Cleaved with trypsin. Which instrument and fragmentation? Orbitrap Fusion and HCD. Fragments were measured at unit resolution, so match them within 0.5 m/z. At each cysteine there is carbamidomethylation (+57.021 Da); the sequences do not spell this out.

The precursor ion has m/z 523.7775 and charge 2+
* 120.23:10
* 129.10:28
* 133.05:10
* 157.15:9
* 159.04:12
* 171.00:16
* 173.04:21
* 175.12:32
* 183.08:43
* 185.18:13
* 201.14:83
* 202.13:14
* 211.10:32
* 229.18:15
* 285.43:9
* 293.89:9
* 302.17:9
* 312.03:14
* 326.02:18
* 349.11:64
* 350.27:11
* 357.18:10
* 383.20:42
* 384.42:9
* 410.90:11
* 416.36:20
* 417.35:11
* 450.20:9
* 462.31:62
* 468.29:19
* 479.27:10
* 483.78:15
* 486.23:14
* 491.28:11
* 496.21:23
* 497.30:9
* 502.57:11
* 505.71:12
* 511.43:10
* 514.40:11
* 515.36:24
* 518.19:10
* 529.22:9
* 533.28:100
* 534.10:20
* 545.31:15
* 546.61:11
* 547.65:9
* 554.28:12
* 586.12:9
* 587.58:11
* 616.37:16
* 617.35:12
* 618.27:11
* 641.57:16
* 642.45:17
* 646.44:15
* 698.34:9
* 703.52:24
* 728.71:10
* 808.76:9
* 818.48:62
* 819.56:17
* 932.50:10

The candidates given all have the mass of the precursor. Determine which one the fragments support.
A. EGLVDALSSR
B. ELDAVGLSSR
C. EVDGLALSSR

C, i.e. EVDGLALSSR. Matched b and y ion counts: 6 for A, 5 for B and 10 for C.

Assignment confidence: confident
Matched peaks: y1+ (175.12); y3+ (349.11); y4+ (462.31); y5+ (533.28); y6+ (646.44); y7+ (703.52); y8+ (818.48); b2+ (229.18); b7+ (698.34); y1-H2O+ (157.15); b2-H2O+ (211.10); b4-H2O+ (383.20); b5-H2O+ (496.21); a2+ (201.14); y3+ 13C (350.27); b5-H2O+ 13C (497.30); y5+ 13C (534.10); y8+ 13C (819.56)